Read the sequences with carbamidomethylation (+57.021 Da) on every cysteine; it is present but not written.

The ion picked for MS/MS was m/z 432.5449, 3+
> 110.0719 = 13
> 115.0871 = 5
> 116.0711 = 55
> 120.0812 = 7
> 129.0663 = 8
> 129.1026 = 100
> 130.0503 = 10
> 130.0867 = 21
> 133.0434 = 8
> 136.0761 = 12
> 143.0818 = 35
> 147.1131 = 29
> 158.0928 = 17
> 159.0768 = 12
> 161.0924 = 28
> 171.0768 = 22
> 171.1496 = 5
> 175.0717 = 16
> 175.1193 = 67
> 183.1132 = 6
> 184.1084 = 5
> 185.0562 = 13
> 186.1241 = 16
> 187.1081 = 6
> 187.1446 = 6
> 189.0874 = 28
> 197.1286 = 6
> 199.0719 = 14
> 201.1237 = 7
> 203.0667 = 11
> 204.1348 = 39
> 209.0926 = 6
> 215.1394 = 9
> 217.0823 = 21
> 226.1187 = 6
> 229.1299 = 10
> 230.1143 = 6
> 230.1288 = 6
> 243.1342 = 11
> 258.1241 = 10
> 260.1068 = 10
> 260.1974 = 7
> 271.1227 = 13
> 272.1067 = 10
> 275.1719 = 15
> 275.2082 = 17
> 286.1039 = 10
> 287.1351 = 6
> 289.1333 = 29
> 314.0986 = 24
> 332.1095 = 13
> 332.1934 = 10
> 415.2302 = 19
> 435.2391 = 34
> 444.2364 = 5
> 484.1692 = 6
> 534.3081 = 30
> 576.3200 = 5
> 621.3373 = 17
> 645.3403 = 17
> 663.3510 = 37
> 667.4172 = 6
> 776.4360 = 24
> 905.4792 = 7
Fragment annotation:
m/z 129.1026: y1-H2O
m/z 130.0867: y1-NH3
m/z 133.0434: immonium C(cam)
m/z 147.1131: y1
m/z 161.0924: a2
m/z 171.0768: b2-H2O
m/z 189.0874: b2
m/z 275.2082: y2
m/z 286.1039: b3-H2O
m/z 314.0986: int. DSE-H2O
m/z 332.1095: int. DSE
m/z 435.2391: y3
m/z 444.2364: y7-H2O^2+
m/z 534.3081: y4
m/z 645.3403: y5-H2O
m/z 663.3510: y5
m/z 776.4360: y6
m/z 905.4792: y7
Sequence: STDSEIEVCKK
How sure: secure
Modifications: only the fixed ones
Theoretical neutral mass: 1294.6075 Da
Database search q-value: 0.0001
Protein: Coiled-coil domain-containing protein 40 (Ccdc40, Q8BI79)
Residues: 579-589
Protein's organism: Mus musculus
Measured neutral mass: 1294.613 Da
Order not shown by the fragments: S1-T2, D3-S4

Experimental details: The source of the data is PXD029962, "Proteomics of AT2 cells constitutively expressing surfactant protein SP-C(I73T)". The sample was taken from Mus musculus. Recorded for this sample: strain: C57BL/6J; material: isolated lung alveolar type 2 cells; genotype: wild type (WT/CreERT). The sample was digested using trypsin. For these measurements the instrument was Q Exactive HF and fragmentation was done by HCD.